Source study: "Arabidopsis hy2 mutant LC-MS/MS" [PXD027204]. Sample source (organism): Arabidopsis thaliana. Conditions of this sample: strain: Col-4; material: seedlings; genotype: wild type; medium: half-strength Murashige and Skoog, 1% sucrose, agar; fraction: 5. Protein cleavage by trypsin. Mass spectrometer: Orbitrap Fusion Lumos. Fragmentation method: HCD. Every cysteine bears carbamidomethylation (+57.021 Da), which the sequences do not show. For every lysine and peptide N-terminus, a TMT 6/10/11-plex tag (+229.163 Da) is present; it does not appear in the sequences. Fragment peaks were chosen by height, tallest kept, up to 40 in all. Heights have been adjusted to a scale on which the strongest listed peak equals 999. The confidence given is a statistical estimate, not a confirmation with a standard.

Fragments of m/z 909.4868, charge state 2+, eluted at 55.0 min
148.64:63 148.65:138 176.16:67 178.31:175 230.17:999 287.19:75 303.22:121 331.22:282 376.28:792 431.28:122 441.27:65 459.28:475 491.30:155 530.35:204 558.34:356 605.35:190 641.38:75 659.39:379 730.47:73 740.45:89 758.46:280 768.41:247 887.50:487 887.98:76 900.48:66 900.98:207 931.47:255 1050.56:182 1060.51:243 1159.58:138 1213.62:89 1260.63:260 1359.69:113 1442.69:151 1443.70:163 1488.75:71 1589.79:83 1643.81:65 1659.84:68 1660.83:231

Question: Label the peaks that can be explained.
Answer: y1+ 376.28, y2+ 491.30, y3+ 605.35, y4+ 768.41, y5+ 931.47, y6+ 1060.51, y7+ 1159.58, y8+ 1260.63, y9+ 1359.69, b1+ 331.22, b2+ 459.28, b3+ 558.34, b4+ 659.39, b5+ 758.46, b6+ 887.50, b7+ 1050.56, b8+ 1213.62, b10+ 1442.69, b2-H2O+ 441.27, b4-H2O+ 641.38, b5-H2O+ 740.45, a1+ 303.22, a2+ 431.28, a3+ 530.35, a5+ 730.47, precursor-H2O++ 900.48, precursor-NH3++ 900.98, tag ion 230.17, b10+ isotope 1443.70

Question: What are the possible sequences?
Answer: TQVTVEYYNDK
Estimated confidence: 0.99

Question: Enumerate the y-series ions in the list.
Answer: y1, y2, y3, y4, y5, y6, y7, y8 and y9.

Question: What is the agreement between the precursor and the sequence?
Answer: m/z calculated: 909.4879. Resulting error: -1.2 ppm.

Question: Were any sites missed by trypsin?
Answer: No missed cleavages.

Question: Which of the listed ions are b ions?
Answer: b1, b2, b3, b4, b5, b6, b7, b8 and b10.